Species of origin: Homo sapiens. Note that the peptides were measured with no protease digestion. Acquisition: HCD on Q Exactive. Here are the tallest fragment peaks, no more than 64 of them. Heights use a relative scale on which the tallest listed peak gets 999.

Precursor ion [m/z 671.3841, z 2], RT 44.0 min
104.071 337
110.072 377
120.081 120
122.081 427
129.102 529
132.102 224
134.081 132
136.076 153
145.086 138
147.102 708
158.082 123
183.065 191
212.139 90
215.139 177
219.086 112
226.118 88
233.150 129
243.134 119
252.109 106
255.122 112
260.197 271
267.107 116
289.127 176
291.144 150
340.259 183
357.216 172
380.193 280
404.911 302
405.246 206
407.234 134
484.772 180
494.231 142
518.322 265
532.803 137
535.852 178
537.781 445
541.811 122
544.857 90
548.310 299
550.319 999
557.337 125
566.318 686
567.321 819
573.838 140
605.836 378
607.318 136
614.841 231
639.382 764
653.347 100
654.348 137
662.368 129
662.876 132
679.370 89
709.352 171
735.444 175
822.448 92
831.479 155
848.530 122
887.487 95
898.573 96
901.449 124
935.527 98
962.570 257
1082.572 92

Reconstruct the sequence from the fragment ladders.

The neutral mass of the precursor (m/z 671.3841, 2+) is 1340.754 Da.

Starting from water plus a proton (19.018), the y series reads from the C-terminus:
y1 132.102: +113.084 = L/I
y2 260.197: +128.095 = K
y3 407.234: +147.037 = M(+15.99)
y ion 735.444: +328.210 = a gap that this step does not resolve
y ion 848.530: +113.086 = L/I
y ion 962.570: +114.040 = N
Intact peptide (MH+) less the final y ion: 379.19 = a gap that this step does not resolve

b ladder, starting at 1.007 for a proton, read from the N-terminus:
b2 243.134: +242.127 = a mass that would fit E + L/I, or K + N
b3 380.193: +137.059 = H
b4 494.231: +114.038 = N
b5 607.318: +113.087 = L/I
b7 822.448: +215.130 = a mass that would fit K + S
b8 935.527: +113.079 = L/I
b9 1082.572: +147.045 = M(+15.99)
MH+ less water exceeds the last b ion by 241.18, corresponding to a mass that would fit K + L/I

Result: <242.127>HNL<215.130>LM[Oxidation]KL, incomplete where a mass is shown. L = Leu or Ile.

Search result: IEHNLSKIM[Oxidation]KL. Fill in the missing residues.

IE accounts for the 242.127 gap (calc. 242.127).
SK accounts for the 215.130 gap (calc. 215.127).
Calculated mass 1340.749 Da; observed 1340.754 Da.

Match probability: 0.99
Labelled peaks: 132.102 (y1), 260.197 (y2), 407.234 (y3), 735.444 (y6), 848.530 (y7), 962.570 (y8), 550.319 (y9^2), 614.841 (y10^2), 243.134 (b2), 380.193 (b3), 494.231 (b4), 607.318 (b5), 822.448 (b7), 935.527 (b8), 1082.572 (b9), 605.836 (b10^2), 898.573 (y8-CH4SO), 518.322 (y9-CH4SO^2), 541.811 (y9-NH3^2), 215.139 (a2), 639.382 (precursor-CH4SO^2), 662.876 (precursor-NH3^2), 110.072 (imm. H)